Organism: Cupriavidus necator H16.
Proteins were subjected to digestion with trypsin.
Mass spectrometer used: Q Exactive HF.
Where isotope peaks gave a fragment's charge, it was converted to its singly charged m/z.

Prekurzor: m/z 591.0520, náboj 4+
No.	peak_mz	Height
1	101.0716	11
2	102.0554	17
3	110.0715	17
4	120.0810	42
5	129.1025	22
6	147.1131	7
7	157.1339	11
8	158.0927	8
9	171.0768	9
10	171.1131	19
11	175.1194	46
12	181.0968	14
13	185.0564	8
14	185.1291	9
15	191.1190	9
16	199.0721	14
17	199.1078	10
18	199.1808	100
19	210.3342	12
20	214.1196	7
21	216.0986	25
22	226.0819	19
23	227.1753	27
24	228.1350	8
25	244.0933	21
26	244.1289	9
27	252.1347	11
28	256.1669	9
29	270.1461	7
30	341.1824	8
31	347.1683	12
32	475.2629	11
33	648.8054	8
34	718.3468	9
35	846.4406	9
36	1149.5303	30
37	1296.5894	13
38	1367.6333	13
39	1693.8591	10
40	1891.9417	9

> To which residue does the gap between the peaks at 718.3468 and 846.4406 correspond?
A difference of 128.0938 is observed; it matches lysine (K), residue mass 128.0950.

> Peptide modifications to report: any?
None to report.

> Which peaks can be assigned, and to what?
{"y1+": 175.1194, "y3+": 347.1683, "y4+": 475.2629, "y6+": 718.3468, "y7+": 846.4406, "y10+": 1149.5303, "y11+": 1296.5894, "y11++": 648.8054, "y12+": 1367.6333, "y18+": 1891.9417, "b2+": 227.1753, "y1-NH3+": 158.0927, "a2+": 199.1808, "AL-CO internal": 157.1339, "PT-CO internal": 171.1131, "PT-H2O internal": 181.0968, "AL internal": 185.1291, "PT internal": 199.1078, "AAA internal": 214.1196, "NE-CO internal": 216.0986, "NE-H2O internal": 226.0819, "IN internal": 228.1350, "NE internal": 244.0933, "DK internal": 244.1289, "PTA-H2O internal": 252.1347, "AAL internal": 256.1669, "PTA internal": 270.1461, "PTAA internal": 341.1824, "imm(E)": 102.0554, "imm(F)": 120.0810}

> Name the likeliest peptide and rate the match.
IINEPTAAALAFGMDKNEKGDR - 99%

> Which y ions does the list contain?
y1, y3, y4, y6, y7, y10, y11, y12 and y18.

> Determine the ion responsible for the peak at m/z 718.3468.
m/z 718.3468 is y6+: the last 6 residues (NEKGDR), charge 1+.

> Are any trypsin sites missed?
2 left uncut: after K16 and K19.